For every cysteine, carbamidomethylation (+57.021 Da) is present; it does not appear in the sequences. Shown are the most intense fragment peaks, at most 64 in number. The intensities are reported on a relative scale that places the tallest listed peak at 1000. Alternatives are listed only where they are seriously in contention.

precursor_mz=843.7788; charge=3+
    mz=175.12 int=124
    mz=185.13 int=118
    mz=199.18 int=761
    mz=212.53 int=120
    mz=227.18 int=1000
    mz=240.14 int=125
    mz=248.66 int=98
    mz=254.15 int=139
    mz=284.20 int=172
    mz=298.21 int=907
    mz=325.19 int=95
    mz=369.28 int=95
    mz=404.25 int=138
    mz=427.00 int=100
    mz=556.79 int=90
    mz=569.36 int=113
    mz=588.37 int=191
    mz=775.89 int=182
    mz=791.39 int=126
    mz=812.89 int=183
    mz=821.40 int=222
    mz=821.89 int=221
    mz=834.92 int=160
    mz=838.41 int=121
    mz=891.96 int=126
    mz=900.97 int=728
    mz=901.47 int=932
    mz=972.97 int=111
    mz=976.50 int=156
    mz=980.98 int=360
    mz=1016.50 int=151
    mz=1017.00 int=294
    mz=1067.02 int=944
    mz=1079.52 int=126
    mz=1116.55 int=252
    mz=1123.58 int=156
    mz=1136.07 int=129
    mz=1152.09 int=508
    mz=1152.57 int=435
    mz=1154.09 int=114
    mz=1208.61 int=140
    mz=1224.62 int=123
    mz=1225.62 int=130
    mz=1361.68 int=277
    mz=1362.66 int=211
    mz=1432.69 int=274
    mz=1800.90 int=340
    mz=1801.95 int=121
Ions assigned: internal-LA at 185.13, a2 at 199.18, b2 at 227.18, internal-LAV at 284.20, b3 at 298.21, y3 at 404.25, b6 at 569.36, y5 at 588.37, y17-H2O 2+ at 891.96, y17 2+ at 900.97, y17 2+ isotope at 901.47, y9 at 976.50, y18 2+ at 980.98, y19 2+ at 1016.50, y19 2+ isotope at 1017.00, y20 2+ at 1067.02, y21 2+ at 1116.55, y10 at 1123.58, y22 2+ at 1152.09, y23 2+ at 1208.61, y11 at 1224.62, y11 isotope at 1225.62, y12 at 1361.68
Peptide call: ILAVTACPTGIAHTFMAADALKEK - confident, 99%
PTMs: only the fixed ones
Explained intensity: 68%
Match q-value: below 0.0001
Neutral mass: 2528.315 Da

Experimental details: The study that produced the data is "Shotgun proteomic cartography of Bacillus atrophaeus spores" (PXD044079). Source species: Bacillus atrophaeus ATCC 9372. Sample details: strain: ATCC 9372; material: spores; extract: SDS-PAGE single band, trypsin digest. Peptides were generated by digestion with trypsin. The data come from Q Exactive HF.